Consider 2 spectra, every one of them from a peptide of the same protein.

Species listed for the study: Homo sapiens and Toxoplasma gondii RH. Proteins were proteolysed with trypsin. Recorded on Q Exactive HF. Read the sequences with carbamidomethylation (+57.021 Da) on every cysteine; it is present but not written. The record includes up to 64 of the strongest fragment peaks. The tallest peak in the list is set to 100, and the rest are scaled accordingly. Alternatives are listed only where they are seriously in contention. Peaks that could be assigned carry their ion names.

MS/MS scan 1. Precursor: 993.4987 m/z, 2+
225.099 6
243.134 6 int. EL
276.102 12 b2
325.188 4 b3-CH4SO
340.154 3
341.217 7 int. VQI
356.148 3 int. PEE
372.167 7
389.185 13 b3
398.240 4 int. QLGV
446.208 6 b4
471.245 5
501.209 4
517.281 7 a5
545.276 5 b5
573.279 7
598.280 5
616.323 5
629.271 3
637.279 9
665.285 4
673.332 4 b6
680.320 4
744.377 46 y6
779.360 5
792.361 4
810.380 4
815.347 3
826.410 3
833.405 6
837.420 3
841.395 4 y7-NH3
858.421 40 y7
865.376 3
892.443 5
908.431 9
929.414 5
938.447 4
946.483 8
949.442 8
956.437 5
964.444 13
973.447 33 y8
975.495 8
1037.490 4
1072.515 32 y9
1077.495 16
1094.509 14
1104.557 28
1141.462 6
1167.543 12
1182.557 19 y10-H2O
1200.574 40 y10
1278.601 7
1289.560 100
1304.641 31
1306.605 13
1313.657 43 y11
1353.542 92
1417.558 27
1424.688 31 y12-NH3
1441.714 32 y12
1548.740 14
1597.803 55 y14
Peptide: M(ox)QLGVQIQVDNPEELEK, almost certain

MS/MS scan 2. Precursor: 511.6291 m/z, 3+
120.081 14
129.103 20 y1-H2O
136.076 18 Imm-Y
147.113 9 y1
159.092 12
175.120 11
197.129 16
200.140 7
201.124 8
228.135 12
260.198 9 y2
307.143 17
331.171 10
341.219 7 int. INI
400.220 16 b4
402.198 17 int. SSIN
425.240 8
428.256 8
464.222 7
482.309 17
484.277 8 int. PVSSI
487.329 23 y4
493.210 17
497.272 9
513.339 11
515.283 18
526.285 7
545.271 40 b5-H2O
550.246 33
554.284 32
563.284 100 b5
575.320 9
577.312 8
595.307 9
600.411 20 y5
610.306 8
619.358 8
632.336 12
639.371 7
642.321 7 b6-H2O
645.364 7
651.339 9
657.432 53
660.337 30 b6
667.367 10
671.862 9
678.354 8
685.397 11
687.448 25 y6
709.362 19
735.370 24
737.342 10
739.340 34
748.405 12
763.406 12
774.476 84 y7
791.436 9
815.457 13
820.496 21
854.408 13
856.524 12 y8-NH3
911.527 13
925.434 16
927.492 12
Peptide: GDVKYPVSSINIIK, almost certain

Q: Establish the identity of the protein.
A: T-complex protein 1 subunit alpha (BN1205_025520, B9PHJ9, Toxoplasma gondii).

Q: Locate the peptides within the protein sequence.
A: GDVKYPVSSINIIK (184-197), MQLGVQIQVDNPEELEK (244-260).

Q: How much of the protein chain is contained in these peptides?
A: Coverage = 31/548 residues = 6%.